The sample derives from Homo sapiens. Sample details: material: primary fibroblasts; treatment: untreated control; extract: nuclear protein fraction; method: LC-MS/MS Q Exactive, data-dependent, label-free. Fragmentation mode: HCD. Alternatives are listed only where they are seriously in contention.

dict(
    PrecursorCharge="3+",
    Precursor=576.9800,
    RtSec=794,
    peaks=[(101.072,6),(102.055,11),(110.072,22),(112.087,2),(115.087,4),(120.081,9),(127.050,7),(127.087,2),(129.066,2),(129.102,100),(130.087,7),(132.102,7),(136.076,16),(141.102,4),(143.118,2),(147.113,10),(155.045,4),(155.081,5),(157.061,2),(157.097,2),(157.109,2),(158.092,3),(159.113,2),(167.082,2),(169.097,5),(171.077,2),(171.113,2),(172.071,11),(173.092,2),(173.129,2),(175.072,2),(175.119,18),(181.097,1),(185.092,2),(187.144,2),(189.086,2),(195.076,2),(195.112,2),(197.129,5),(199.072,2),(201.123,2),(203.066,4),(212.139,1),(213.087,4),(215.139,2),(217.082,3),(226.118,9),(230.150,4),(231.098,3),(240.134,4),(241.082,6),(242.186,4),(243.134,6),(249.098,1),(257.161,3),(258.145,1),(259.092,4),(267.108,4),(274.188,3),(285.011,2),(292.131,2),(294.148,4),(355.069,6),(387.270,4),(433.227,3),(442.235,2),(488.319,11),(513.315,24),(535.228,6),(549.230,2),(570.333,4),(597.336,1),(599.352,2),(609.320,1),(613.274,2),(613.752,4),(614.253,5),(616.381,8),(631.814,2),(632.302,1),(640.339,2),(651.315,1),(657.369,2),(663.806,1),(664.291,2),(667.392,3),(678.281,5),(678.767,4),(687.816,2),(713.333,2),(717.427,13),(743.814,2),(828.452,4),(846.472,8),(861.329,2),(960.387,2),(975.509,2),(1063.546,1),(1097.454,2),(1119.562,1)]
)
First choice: RKLDPGSEETQTLVR (prob. 99%)
Molecular formula: C72H125N23O26
Calculated monoisotopic mass: 1727.9166 Da
Mass error: +0.9 ppm
Source protein: Elongation factor 1-gamma (EEF1G, P26641)
Protein's organism: Homo sapiens
Order not fixed by the main ion series: R1-D4
Labelled peaks: immonium Q 101.072; immonium E 102.055; immonium R-NH3 112.087; y1-H2O 157.109; y1-NH3 158.092; y1 175.119; b4++ 257.161; y2 274.188; y3 387.270; b8-H2O++ 433.227; b8++ 442.235; y4 488.319; b4 513.315; y5-NH3 599.352; y5 616.381; b6 667.392; y6 717.427; y7-H2O 828.452; y7 846.472; y8 975.509; y10 1119.562